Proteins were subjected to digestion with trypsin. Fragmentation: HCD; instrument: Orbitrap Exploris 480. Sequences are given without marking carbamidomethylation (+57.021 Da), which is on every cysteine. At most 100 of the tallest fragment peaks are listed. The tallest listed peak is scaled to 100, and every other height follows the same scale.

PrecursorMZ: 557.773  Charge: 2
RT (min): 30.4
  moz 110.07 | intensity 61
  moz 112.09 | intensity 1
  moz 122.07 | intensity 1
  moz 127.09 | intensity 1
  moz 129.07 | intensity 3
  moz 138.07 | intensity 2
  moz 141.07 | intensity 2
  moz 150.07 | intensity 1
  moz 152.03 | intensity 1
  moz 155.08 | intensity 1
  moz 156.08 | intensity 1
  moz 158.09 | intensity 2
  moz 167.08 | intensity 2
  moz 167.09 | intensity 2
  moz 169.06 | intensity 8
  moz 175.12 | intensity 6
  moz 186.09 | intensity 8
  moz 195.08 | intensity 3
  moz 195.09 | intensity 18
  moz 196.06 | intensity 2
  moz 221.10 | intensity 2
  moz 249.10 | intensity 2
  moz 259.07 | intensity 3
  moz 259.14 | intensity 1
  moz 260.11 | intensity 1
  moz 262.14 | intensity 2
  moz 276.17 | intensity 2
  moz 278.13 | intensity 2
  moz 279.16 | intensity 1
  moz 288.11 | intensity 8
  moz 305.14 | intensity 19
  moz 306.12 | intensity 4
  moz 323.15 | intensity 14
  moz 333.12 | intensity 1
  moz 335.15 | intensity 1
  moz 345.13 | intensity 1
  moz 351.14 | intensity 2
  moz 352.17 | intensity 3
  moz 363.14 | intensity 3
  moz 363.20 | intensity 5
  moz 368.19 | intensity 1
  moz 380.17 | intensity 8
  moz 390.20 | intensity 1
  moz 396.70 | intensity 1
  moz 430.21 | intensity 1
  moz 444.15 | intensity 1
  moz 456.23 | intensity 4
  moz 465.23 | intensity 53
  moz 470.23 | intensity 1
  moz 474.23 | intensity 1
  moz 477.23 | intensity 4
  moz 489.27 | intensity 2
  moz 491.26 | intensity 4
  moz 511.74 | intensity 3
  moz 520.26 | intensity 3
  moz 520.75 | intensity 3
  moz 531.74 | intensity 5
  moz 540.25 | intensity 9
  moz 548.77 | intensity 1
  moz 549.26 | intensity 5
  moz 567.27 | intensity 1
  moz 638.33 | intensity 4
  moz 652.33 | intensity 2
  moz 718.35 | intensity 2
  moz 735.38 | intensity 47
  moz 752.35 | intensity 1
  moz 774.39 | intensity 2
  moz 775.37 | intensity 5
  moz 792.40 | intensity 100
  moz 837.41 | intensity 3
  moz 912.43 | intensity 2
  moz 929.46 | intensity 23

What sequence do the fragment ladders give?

The precursor is at m/z 557.773, its charge is 2+, and its neutral mass is 1113.531 Da.

Beginning at water plus a proton (19.018), read the y ions from the C-terminus:
y1 175.12: +156.10 = R
y2 276.17: +101.05 = T
y3 363.20: +87.03 = S
y4 491.26: +128.06 = Q
y5 638.33: +147.07 = F
y6 735.38: +97.05 = P
y7 792.40: +57.02 = G
y8 929.46: +137.06 = H
The last y ion falls 185.08 short of MH+, which corresponds to a gap that may be A + N, or G + Q (this step gives no order)

b series (read from the N-terminus; start 1.007, a proton):
b2 186.09: +185.08 = a gap that may be A + N, or G + Q (this step gives no order)
b3 323.15: +137.06 = H
b4 380.17: +57.02 = G
b? 752.35: +372.18 = an unresolved gap
Delta mass, final b ion to full peptide (MH+ minus water): 344.18 = an unresolved gap

From these steps alone: <gap 185.08>HGPFQSTR.

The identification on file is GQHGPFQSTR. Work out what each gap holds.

The gap of 185.08 is GQ, calculated 185.080.
Its calculated mass is 1113.532 Da, and the precursor gives 1113.531.

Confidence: 99%
Annotation: y7+ at 792.40, imm(H) at 110.07, y8++ at 465.23, y6+ at 735.38, y8+ at 929.46, b3-H2O+ at 305.14, internal-HG at 195.09, b3+ at 323.15, b2+ at 186.09, b4+ at 380.17, b2-NH3+ at 169.06, y1+ at 175.12, y7-NH3+ at 775.37, y3+ at 363.20, parent-NH3++ at 549.26, b3-NH3+ at 306.12, y4+ at 491.26, y8-H2O++ at 456.23, y5+ at 638.33, b4-NH3+ at 363.14, y9-NH3++ at 520.75, y9-H2O++ at 520.26, a4+ at 352.17, y2+ at 276.17, y7-H2O+ at 774.39, internal-HG-CO at 167.09, y6-NH3+ at 718.35, y8-NH3+ at 912.43, a2+ at 158.09, y2-NH3+ at 259.14, y7++ at 396.70, internal-GPFQ at 430.21, imm(R-NH3) at 112.09, internal-GP at 155.08, internal-GP-CO at 127.09, parent-H2O++ at 548.77, y6++ at 368.19, y4-NH3+ at 474.23, b7+ at 752.35